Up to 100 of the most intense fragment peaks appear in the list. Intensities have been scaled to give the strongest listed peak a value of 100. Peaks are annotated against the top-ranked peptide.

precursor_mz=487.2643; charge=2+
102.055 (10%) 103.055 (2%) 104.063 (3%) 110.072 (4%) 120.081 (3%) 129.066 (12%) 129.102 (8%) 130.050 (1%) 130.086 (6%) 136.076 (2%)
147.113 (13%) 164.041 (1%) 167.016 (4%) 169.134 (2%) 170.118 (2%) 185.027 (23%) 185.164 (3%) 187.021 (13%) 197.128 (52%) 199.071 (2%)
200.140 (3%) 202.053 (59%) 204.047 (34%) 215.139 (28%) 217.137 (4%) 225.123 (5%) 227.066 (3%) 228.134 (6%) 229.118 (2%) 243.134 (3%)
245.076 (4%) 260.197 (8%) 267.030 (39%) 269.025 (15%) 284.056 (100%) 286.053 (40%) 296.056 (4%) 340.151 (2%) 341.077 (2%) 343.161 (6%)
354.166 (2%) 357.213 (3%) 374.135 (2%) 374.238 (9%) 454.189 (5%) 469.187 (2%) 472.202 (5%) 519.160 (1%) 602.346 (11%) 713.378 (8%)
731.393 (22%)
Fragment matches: 147.113 -> y1+ +K, 260.197 -> y2+ +I, 374.238 -> y3+ +N, 602.346 -> y5+ +DL, 731.393 -> y6+ +E, 243.134 -> b2+ +EI, 129.102 -> y1-H2O+, 130.086 -> y1-NH3+, 357.213 -> y3-NH3+, 713.378 -> y6-H2O+, 225.123 -> b2-H2O+, 354.166 -> b3-H2O+, 102.055 -> a1+, 215.139 -> a2+, 343.161 -> internal DLN, 472.202 -> internal EDLN
Plausible peptides: {"EIEDLNIK": 0.99}
Monoisotopic mass: 972.5128 Da
Precursor mass error: +1.3 ppm
Explained intensity: 24%
Cleavages seen: 5 of 7
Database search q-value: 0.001
Protein: Troponin I type 2a (Skeletal, fast), tandem duplicate 1 isoform X1 (tnni2a.1, A0AC58IV62)
Protein positions: 88-95
Organism: Danio rerio
Order not shown by the fragments: E1-I2, D4-L5

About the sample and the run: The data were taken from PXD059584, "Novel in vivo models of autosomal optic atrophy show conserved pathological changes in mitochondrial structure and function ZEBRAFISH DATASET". Sample source (organism): Danio rerio. Digestion protease: trypsin. Measured on Q Exactive. The software merged each recognised isotope cluster into one peak at charge 1.